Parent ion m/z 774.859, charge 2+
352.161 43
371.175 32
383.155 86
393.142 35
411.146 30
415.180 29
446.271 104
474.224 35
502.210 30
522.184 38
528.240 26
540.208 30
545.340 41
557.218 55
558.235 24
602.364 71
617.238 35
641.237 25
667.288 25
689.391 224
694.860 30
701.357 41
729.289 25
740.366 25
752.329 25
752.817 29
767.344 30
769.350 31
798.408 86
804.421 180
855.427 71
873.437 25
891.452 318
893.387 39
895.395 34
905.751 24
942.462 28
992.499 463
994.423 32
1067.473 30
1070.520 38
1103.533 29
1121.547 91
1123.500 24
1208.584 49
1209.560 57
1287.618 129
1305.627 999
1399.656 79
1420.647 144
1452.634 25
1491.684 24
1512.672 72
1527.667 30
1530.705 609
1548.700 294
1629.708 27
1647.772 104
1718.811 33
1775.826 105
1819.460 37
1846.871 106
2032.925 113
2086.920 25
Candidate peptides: {"QDPSETSDSGVTLGR": "near certain"}
PTMs: none
Chemical formula: C61H101N19O28
Monoisotopic mass: 1547.7063 Da
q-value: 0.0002
Protein match: Laminin subunit alpha-4 (Lama4, P97927)
Residues: 45-59
Organism: Mus musculus
Precursor neutral mass: 1547.703 Da
Residues whose order the peaks leave open: T12-R15
Annotated peaks:
446.271,y4
545.340,y5
602.364,y6
689.391,y7
804.421,y8
891.452,y9
992.499,y10
1121.547,y11
1208.584,y12
1305.627,y13
1420.647,y14
557.218,b5
873.437,y9-18
1103.533,y11-18
1287.618,y13-18
411.146,b4-17
641.237,b6-17
415.180,internal PSET
502.210,internal PSETS
617.238,internal PSETSD

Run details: The biological material was derived from Mus musculus. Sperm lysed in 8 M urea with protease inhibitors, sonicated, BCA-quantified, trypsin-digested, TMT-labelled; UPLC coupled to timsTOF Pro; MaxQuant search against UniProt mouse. Sample details: material: sperm from caudal epididymis; time: 8 weeks old; multiplexed genotypes: Tmem232 knockout and wild type. The protease used was trypsin. The instrument was timsTOF Pro. Processing: isotope clusters collapsed and converted to charge 1; other peaks left as measured.